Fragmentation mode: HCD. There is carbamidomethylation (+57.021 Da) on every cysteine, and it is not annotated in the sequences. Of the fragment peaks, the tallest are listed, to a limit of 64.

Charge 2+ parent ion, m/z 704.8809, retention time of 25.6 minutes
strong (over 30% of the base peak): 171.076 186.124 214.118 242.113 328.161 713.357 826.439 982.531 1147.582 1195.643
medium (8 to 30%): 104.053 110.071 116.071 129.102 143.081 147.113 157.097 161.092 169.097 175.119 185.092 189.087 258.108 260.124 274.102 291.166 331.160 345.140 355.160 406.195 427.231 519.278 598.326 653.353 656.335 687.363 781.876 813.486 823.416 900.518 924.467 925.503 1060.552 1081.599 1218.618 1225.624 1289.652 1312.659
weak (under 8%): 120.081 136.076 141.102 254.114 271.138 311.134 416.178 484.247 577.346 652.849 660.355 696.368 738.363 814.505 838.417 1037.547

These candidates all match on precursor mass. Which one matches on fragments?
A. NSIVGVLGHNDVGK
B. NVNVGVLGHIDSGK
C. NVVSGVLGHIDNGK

Final answer: B, NVNVGVLGHIDSGK. Count the b and y ions that match: 1 for A, 16 for B and 5 for C.

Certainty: very strong
Fragment assignments: H immonium 110.071; y1-H2O 129.102; y1 147.113; VG internal 157.097; a2 186.124; b2 214.118; NVG internal 271.138; y3 291.166; b3-NH3 311.134; b3 328.161; y4 406.195; b4 427.231; b5 484.247; y5 519.278; y12++ 598.326; y6 656.335; precursor-NH3++ 696.368; y7 713.357; y8 826.439; y9 925.503; y10 982.531; y11 1081.599; y12 1195.643